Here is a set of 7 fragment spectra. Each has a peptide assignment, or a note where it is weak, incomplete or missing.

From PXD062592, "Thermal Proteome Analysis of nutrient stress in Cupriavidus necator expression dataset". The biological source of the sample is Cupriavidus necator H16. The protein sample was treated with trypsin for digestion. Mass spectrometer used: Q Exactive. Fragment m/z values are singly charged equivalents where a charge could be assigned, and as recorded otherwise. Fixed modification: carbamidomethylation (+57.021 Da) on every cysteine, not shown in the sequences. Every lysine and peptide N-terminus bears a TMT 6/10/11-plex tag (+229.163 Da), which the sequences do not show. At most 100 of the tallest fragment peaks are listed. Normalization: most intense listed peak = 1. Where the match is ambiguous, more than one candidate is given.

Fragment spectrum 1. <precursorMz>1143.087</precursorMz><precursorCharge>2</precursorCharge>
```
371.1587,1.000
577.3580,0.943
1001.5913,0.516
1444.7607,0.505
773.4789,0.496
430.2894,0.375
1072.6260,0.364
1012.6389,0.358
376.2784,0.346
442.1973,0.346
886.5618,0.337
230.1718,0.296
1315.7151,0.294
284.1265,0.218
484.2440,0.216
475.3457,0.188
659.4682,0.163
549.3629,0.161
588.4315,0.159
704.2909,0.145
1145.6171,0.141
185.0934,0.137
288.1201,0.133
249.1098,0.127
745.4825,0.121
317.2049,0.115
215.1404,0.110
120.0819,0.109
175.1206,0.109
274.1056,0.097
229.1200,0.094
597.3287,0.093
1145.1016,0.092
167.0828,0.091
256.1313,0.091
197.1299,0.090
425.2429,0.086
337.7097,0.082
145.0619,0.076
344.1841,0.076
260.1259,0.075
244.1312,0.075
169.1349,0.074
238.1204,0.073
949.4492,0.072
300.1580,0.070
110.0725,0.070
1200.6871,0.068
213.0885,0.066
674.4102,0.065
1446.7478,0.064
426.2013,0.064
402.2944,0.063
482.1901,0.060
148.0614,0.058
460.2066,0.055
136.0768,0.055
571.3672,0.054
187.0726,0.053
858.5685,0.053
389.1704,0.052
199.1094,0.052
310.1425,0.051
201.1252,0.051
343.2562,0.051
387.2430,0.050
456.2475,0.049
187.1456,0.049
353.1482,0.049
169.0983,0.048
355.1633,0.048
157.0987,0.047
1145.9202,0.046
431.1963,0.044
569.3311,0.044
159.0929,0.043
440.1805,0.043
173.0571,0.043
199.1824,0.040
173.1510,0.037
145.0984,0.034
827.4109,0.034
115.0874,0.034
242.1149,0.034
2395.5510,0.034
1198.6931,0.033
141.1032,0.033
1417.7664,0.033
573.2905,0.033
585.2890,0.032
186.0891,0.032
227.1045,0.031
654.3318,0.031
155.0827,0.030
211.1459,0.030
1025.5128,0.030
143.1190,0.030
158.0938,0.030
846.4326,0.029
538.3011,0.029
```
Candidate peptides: no confident match

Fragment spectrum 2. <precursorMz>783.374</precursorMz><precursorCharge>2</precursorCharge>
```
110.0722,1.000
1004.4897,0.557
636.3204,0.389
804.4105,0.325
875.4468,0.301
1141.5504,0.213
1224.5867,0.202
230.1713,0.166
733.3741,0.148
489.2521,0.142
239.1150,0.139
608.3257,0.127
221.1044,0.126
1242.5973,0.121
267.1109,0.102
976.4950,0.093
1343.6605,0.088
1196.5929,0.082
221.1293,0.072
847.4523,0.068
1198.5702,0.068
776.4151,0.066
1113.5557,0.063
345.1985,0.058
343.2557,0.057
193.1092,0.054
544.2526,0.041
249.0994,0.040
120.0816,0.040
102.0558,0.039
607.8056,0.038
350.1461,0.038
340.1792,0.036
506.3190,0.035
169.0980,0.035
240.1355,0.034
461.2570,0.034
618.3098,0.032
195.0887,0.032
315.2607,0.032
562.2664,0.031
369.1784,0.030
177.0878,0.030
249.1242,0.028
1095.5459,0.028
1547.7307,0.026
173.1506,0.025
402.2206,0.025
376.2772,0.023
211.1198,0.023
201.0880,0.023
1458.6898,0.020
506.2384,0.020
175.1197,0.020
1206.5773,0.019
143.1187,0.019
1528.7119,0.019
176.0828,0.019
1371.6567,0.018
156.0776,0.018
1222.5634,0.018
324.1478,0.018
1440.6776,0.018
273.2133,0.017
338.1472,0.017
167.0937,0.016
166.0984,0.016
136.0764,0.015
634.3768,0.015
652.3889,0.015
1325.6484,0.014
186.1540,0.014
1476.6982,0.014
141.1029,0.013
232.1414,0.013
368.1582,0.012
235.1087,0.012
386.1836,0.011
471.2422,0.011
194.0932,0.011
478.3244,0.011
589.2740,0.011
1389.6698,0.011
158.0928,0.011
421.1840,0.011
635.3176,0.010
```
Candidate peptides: {"DGSFPAAEHTFSA": "99%"}
Chemical formula: C67[13C]4H101N16[15N]O23
Identified fragments:
110.07: imm H
1004.49: b8+
636.32: b4+
804.41: b6+
875.45: b7+
1141.55: b9+
1224.59: b10-H2O+
230.17: tag ion
733.37: b5+
489.25: b3+
239.12: HT internal
608.33: a4+
221.10: HT-H2O internal
1242.60: b10+
267.11: EH internal
976.50: a8+
221.13: TF-CO internal
847.45: a7+
776.42: a6+
1113.56: a9+
345.20: b1+
544.25: y5-H2O+
249.10: EH-H2O internal
120.08: imm F
102.06: imm E
350.15: EHT-H2O internal
169.10: PA internal
240.14: PAA internal
461.26: a3+
618.31: b4-H2O+
562.27: y5+
369.18: PAAE internal
177.09: y2+
249.12: TF internal
402.22: b2+
211.12: HT-CO internal
201.09: AE internal
1458.69: b12-H2O+
506.24: PAAEH internal
1371.66: b11-H2O+
338.15: AEH internal
1476.70: b12+
141.10: PA-CO internal
368.16: EHT internal
235.11: SF internal
386.18: HTF internal
471.24: b3-H2O+
1389.67: b11+

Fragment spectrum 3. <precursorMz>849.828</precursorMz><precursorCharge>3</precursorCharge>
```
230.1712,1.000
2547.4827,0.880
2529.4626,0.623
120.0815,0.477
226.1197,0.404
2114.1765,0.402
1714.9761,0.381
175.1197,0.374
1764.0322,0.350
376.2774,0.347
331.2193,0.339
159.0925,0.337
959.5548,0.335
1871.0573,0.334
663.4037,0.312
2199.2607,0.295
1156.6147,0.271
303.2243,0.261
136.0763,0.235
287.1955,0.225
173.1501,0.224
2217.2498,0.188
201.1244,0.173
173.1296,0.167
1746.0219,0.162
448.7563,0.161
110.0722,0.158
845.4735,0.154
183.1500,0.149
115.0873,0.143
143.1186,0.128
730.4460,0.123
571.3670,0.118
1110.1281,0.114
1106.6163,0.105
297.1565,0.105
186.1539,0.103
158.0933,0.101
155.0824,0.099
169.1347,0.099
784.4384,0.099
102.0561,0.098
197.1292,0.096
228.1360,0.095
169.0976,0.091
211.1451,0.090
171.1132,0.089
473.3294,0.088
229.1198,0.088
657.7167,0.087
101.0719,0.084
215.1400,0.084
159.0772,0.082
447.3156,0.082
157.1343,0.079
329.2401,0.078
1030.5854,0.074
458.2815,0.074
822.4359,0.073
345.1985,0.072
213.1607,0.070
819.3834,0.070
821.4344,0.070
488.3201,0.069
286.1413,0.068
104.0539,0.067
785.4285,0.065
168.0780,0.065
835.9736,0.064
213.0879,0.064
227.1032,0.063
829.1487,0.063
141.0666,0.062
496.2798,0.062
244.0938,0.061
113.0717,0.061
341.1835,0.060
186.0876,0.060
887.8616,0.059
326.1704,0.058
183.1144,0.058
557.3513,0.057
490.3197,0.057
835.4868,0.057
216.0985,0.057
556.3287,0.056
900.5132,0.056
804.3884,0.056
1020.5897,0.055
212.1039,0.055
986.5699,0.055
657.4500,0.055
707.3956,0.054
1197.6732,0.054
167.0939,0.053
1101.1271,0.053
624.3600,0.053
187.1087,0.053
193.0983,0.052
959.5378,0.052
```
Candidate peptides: unidentified

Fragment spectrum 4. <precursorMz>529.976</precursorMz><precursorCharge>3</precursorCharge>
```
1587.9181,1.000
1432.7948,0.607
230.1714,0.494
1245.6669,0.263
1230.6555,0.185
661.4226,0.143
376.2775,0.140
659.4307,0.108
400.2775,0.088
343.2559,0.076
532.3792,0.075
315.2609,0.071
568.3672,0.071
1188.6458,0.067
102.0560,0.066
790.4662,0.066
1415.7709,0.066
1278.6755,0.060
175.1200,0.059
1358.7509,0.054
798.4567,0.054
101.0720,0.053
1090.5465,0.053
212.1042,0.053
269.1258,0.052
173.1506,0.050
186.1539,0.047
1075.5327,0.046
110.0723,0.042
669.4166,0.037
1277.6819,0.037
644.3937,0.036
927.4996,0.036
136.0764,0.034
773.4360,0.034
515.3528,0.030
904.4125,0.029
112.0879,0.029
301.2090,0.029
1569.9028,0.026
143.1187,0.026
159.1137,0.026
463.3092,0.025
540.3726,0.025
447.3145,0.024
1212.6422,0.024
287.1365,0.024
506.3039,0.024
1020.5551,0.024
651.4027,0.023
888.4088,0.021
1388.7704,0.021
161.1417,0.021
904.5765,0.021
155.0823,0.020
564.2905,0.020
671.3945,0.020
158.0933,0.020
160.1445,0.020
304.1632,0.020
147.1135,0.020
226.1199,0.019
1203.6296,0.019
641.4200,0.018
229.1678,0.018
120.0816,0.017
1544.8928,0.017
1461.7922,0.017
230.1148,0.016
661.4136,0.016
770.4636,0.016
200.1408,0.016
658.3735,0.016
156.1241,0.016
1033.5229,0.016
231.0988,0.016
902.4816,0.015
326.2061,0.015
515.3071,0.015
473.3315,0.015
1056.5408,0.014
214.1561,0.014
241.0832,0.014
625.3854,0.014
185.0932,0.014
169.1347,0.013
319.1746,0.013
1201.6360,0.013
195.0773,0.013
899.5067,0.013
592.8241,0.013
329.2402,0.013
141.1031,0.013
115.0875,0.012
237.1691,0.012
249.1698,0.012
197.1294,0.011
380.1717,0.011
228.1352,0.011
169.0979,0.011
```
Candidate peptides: {"IGPATEEERK": "98%"}
Chemical formula: C63[13C]8H120N16[15N]2O22
Identified fragments:
1587.92: precursor+
230.17: tag ion
1245.67: y9+
661.42: y3+
376.28: y1+
400.28: b2+
343.26: b1+
532.38: y2+
315.26: a1+
568.37: b4+
1188.65: y8+
102.06: imm E
790.47: y4+
798.46: b6+
669.42: b5+
644.39: y3-NH3+
927.50: b7+
773.44: y4-NH3+
515.35: y2-NH3+
112.09: imm R-NH3
540.37: a4+
1212.64: b9+
1020.56: y6+
651.40: b5-H2O+
226.12: GPA internal
641.42: a5+
770.46: a6+
902.48: y5-NH3+
1056.54: b8+
899.51: a7+

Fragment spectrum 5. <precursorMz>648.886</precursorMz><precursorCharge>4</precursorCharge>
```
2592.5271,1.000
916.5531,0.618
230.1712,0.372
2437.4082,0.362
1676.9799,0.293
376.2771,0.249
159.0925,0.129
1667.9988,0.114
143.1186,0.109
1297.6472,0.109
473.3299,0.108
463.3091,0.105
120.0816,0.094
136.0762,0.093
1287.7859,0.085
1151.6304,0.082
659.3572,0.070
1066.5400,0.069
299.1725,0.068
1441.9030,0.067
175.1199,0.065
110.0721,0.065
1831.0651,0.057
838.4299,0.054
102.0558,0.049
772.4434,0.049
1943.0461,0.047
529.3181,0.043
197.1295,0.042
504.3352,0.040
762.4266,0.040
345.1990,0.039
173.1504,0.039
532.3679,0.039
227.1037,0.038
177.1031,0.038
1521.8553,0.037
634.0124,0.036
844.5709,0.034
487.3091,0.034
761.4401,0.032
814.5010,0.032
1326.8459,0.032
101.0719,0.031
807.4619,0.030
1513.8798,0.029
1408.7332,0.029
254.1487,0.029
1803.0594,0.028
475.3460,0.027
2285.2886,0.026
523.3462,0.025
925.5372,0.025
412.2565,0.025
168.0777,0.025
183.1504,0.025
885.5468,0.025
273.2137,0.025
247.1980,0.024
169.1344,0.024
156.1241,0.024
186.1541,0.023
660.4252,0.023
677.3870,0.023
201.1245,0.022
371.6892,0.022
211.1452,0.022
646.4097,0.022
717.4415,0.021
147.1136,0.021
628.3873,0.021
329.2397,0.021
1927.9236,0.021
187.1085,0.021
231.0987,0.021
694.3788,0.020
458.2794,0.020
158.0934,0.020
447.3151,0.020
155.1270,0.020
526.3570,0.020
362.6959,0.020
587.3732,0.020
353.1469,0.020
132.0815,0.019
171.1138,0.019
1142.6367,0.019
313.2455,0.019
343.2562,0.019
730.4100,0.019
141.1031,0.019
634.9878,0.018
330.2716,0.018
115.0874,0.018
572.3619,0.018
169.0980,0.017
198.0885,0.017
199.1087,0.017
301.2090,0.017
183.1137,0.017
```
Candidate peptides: unidentified

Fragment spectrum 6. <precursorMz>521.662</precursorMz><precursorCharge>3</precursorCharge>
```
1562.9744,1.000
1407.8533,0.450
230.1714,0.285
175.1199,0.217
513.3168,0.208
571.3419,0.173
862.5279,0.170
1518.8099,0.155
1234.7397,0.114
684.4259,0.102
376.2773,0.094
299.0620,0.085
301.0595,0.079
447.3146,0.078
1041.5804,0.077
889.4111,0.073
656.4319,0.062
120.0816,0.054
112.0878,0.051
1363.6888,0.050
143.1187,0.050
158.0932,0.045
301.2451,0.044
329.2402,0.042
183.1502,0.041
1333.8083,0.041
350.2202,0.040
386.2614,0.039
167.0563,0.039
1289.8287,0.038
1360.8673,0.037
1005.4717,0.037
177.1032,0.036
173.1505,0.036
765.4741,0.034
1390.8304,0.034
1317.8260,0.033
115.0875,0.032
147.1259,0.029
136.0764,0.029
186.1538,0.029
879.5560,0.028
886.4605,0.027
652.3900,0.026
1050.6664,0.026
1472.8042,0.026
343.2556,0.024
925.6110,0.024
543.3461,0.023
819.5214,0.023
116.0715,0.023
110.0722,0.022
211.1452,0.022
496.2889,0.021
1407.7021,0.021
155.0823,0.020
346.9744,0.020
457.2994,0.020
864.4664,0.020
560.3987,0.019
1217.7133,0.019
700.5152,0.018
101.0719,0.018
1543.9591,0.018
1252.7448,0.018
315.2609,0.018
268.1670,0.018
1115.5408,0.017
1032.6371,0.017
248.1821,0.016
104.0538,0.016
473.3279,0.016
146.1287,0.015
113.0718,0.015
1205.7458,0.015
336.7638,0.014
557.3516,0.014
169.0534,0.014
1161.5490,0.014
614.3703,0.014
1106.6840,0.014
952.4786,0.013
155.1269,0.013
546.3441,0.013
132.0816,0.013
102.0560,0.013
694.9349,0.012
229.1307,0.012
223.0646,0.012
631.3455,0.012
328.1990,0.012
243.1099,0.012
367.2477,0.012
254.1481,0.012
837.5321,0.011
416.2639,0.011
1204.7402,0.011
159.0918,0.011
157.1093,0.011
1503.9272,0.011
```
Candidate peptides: {"VGAGGLPLRPGIAR": "98%"}
Chemical formula: C67[13C]4H124N21[15N]O17
Identified fragments:
1562.97: precursor+
230.17: tag ion
175.12: y1+
513.32: y5+
571.34: b5+
862.53: y8-NH3+
1234.74: y13+
684.43: b6+
656.43: a6+
112.09: imm R-NH3
158.09: y1-NH3+
301.25: a1+
329.24: b1+
386.26: b2+
1289.83: a12+
765.47: y7-NH3+
1317.83: b12+
879.56: y8+
652.39: y6-NH3+
1050.67: b9+
543.35: a5+
496.29: y5-NH3+
457.30: b3+
1217.71: y13-NH3+
268.17: GLP internal
1205.75: b11+ isotope
1106.68: y11+
694.93: b13++
229.13: y2-NH3+
243.11: GAGG internal
367.25: PLR internal
416.26: y4+
1204.74: b11+
157.11: y1-H2O+

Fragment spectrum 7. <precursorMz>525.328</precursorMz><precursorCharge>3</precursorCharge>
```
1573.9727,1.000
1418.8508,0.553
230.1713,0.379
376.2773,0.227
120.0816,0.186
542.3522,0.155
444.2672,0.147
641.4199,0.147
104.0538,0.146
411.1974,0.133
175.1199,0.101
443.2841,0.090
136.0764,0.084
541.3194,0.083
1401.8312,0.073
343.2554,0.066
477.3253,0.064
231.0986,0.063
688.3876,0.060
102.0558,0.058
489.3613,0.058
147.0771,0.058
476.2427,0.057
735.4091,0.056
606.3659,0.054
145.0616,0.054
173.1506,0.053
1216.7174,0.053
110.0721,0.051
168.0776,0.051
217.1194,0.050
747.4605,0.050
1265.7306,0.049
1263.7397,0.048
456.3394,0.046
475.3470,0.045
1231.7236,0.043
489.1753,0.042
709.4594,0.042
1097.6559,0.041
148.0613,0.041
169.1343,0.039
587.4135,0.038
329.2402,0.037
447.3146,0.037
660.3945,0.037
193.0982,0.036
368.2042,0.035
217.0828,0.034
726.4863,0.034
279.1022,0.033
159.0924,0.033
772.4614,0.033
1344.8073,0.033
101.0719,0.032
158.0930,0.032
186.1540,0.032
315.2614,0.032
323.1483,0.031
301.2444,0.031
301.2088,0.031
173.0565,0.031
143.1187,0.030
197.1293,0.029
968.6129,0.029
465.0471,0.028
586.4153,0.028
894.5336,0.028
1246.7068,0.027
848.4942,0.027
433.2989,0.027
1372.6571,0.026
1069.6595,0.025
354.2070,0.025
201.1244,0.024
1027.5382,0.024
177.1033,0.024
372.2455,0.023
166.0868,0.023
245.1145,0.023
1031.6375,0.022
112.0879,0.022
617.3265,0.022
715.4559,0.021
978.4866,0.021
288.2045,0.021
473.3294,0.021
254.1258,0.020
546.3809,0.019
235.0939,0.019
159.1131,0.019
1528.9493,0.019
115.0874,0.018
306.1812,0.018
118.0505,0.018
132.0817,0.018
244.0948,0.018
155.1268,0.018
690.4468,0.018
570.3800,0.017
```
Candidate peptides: unknown